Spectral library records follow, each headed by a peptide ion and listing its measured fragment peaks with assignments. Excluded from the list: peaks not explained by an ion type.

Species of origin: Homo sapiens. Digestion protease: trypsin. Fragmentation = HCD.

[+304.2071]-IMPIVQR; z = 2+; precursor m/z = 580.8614
112.087:12 "imm R-NH3"
158.092:13 "y1-NH3"
175.119:89 "y1"
286.150:29 "y2-NH3"
303.177:14 "y2"
305.215:17 "intact tag"
310.212:19 "int(PIV)"
342.184:17 "int(MPI)"
385.219:18 "y3-NH3"
390.305:23 "a1"
418.299:57 "b1"
549.340:100 "b2"
595.354:39 "y5-NH3"
612.381:45 "y5"
726.394:16 "y6-NH3"
731.481:20 "a4"
743.421:37 "y6"
759.476:59 "b4"
858.546:18 "b5"
Estimated probability: 0.99

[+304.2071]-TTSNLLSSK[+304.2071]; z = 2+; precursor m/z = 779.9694
305.215:75 "intact tag"
406.262:48 "b1"
451.320:100 "y1"
538.352:48 "y2"
625.383:84 "y3"
708.385:60 "b4"
738.466:43 "y4"
771.459:23 "parent-NH3(2+)"
821.467:65 "b5"
934.554:43 "b6"
Estimated probability: 0.99

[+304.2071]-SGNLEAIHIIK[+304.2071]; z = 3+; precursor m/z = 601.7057
110.071:100 "imm H"
223.155:19 "int(IH-CO)"
251.150:16 "int(IH)"
305.215:6 "intact tag"
322.187:3 "int(AIH)"
364.234:5 "int(IHI)"
407.777:9 "y4(2+)"
451.320:38 "y1"
563.311:28 "b3"
564.404:66 "y2"
620.355:3 "b9(2+)"
648.399:4 "a4"
676.395:23 "b4"
677.487:31 "y3"
777.442:5 "a5"
805.436:33 "b5"
814.547:17 "y4"
848.478:4 "a6"
876.474:68 "b6"
961.561:6 "a7"
989.557:45 "b7"
Estimated probability: 0.99